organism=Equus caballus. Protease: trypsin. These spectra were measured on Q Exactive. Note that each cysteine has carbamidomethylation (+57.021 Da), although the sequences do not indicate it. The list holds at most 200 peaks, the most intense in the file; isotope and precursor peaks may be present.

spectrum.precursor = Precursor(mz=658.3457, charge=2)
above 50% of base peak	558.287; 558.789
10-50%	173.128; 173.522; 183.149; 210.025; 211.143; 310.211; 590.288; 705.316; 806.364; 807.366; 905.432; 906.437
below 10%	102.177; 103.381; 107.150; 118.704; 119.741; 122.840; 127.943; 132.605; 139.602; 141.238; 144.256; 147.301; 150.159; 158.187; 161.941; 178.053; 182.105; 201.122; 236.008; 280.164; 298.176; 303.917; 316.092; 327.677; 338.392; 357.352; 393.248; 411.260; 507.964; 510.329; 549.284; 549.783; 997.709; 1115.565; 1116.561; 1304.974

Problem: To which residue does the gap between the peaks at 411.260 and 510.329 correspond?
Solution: The gap amounts to 99.069; the matching residue is valine (V) at residue mass 99.068.

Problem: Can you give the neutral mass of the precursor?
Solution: 1314.677 Da, from (m/z − 1.00728) × 2.

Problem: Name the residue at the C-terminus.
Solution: It is arginine (R).

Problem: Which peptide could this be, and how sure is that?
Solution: SLPLVTDGEGTAR
Match probability: 99%

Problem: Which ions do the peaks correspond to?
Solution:
173.128	a2
183.149	internal LP-CO
201.122	b2
211.143	internal LP
280.164	b3-H2O
298.176	b3
310.211	internal PLV
393.248	b4-H2O
411.260	b4
510.329	b5
549.284	y11-H2O++
558.287	y11++
558.789	y11++ 13C
590.288	y6
705.316	y7
806.364	y8
807.366	y8 13C
905.432	y9
906.437	y9 13C
1115.565	y11
1116.561	y11 13C

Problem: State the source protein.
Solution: Protein HEG homolog 1 (HEG1, A0A9L0S3K4), residues 333 to 345.

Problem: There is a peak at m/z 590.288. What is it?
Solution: Peak at m/z 590.288, assigned y6: the last 6 residues (GEGTAR), charge 1+.

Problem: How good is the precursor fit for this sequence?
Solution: The error is -0.8 ppm relative to the theoretical m/z of 658.3462.